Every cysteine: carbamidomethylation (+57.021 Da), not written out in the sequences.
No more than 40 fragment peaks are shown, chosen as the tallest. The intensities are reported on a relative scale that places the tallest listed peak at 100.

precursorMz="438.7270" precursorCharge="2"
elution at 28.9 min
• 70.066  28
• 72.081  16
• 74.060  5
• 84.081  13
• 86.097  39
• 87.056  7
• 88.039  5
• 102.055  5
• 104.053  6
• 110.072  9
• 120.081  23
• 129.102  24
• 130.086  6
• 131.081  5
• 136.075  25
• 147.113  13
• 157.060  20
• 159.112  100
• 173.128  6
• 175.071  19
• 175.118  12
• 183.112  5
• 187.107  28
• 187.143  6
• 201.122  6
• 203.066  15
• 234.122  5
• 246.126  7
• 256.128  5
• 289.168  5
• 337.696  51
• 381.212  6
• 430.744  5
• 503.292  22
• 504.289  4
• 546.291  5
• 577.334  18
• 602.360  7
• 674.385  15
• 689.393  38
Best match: SDPPVFSK
Estimated confidence: 0.99
Modifications: none | Monoisotopic mass: 875.4389 Da | Precursor mass error: +0.6 ppm | Matched intensity: 40% | Backbone bonds with an ion: 4 of 7 | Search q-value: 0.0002
Assignments: y1 +K (147.113), y3 +FS (381.212), y5 +PV (577.334), y5++ (289.168), y6 +P (674.385), y6++ (337.696), b2 +SD (203.066), y1-H2O (129.102), y1-NH3 (130.086), a2 (175.071), immonium P (70.066), immonium V (72.081), immonium K-NH3 (84.081), immonium D (88.039), immonium F (120.081)

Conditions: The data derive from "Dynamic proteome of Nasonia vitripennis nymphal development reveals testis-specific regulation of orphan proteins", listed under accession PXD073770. The analysed material came from Nasonia vitripennis. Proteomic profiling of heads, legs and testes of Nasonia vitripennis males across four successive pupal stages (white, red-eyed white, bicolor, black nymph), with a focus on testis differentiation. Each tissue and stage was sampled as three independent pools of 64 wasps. Peptides were generated by digestion with trypsin. For these measurements the instrument was Q Exactive HF.